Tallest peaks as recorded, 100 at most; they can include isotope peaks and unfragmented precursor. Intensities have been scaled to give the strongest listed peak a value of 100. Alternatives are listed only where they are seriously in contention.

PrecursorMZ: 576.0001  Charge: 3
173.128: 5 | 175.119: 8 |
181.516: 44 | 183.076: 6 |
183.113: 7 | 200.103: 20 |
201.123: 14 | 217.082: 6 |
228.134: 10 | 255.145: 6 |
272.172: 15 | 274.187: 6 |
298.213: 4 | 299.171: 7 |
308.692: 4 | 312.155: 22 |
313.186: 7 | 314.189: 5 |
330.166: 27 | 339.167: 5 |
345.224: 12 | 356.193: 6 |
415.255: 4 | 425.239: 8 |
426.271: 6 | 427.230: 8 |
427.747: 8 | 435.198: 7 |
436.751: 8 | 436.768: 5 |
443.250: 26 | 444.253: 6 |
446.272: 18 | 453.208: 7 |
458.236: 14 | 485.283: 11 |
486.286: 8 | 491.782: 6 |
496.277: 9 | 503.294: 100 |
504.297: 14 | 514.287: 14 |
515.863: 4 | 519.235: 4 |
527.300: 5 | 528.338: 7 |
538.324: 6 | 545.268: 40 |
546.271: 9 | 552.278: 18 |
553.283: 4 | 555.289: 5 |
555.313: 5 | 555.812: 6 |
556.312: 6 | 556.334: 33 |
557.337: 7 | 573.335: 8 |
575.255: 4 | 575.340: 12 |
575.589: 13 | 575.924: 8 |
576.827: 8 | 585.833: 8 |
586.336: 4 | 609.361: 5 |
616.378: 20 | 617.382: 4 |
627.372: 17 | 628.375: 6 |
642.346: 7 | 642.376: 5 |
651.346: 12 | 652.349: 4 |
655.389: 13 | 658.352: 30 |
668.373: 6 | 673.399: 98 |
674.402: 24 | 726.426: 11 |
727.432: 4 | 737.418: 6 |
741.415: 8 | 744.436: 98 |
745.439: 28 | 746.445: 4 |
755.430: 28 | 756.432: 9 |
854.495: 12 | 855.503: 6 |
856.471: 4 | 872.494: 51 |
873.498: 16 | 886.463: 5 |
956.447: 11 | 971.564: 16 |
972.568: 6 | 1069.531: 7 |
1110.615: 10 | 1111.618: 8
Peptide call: LSELLAQVQAGLGTAVR (99%)
Mods: none
Formula: C75H132N22O24
Precursor mass error: -0.0 ppm
Backbone bonds with an ion: 15 of 16
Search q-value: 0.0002
Annotated peaks:
* 503.294 = y(5)
* 673.399 = y(7)
* 744.436 = y(8)
* 872.494 = y(9)
* 556.334 = b(5)
* 745.439 = y(8) iso1
* 755.430 = b(7)
* 330.166 = b(3)
* 443.250 = b(4)
* 674.402 = y(7) iso1
* 312.155 = b(3)-H2O
* 200.103 = int AQ
* 616.378 = y(6)
* 446.272 = y(4)
* 627.372 = b(6)
* 873.498 = y(9) iso1
* 971.564 = y(10)
* 504.297 = y(5) iso1
* 201.123 = b(2)
* 655.389 = y(7)-H2O
* 854.495 = b(8)
* 345.224 = y(3)
* 726.426 = y(8)-H2O
* 485.283 = y(5)-H2O
* 1110.615 = b(11)
* 228.134 = int QV
* 756.432 = b(7) iso1
* 425.239 = b(4)-H2O
* 585.833 = y(12)++
* 427.747 = y(9)-H2O++
* 427.230 = int AQVQ
* 1111.618 = b(11) iso1
* 175.119 = y(1)
* 436.751 = y(9)++
* 557.337 = b(5) iso1
* 313.186 = int LAQ
* 299.171 = int AQV
* 183.113 = b(2)-H2O
* 528.338 = a(5)
* 274.187 = y(2)
* 538.324 = b(5)-H2O
* 356.193 = int QVQ
* 737.418 = b(7)-H2O
* 855.503 = b(8) iso1
* 628.375 = b(6) iso1
* 217.082 = int SE
* 426.271 = int LLAQ
* 444.253 = b(4) iso1
* 972.568 = y(10) iso1
* 173.128 = a(2)
* 609.361 = b(6)-H2O
* 642.376 = y(13)++
* 727.432 = a(7)
* 415.255 = a(4)
* 298.213 = int LLA
* 586.336 = y(12)++ iso1
* 617.382 = y(6) iso1
* 308.692 = y(6)++
* 746.445 = y(8) iso2
Apparently also in the isolation window: DHTVVVWDLLSGEPR, charge 3, m/z 574.97; its peaks: y(2) 272.172, b(4) 453.208, y(4) 458.236, y(5) 545.268, b(5) 552.278, b(6) 651.346, y(6) 658.352, y(8) 886.463

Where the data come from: Species sampled: Chlamydomonas reinhardtii. Protease: trypsin. Instrument: Orbitrap Eclipse.